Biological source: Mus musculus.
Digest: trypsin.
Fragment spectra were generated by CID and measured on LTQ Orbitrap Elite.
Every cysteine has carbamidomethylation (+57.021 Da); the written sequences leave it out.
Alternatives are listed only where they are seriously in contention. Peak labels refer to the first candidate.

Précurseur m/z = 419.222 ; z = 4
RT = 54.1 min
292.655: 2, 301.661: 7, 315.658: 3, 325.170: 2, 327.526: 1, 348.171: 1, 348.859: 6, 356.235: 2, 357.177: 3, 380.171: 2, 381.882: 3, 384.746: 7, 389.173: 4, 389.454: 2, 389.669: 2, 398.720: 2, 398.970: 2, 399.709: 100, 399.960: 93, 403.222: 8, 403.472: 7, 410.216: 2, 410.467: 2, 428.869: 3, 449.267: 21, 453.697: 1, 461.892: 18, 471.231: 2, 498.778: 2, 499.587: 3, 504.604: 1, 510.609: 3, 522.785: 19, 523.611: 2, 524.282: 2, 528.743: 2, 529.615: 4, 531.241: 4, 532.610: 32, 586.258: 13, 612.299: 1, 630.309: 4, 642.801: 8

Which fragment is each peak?
356.24 y6^2; 384.75 y7^2 +G; 449.27 y8^2 +E; 522.79 y9^2 +M(ox); 348.86 y9^3; 381.88 y10^3 +V; 510.61 y13^3 +KEE; 529.62 y14^3 +G; 531.24 b5; 630.31 b6 +V; 315.66 b6^2; 389.17 b7^2 +M(ox); 453.70 b8^2 +E; 612.30 b6-H2O; 380.17 b7-H2O^2; 403.22 precursor-CH4SO^4; 403.47 precursor-CH4SO^4 M+1

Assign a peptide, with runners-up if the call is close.
SGKEEVM(ox)EGPLRVAR
Assignment confidence: confident, 99%
Also possible: none found

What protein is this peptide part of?
Intercellular adhesion molecule 5 (Icam5, Q60625), residues 529 to 543.

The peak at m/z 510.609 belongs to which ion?
m/z 510.609 is assigned as y13^3, that is, the last 13 residues (KEEVMEGPLRVAR), charge 3+.

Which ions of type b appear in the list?
b5, b6, b7 and b8.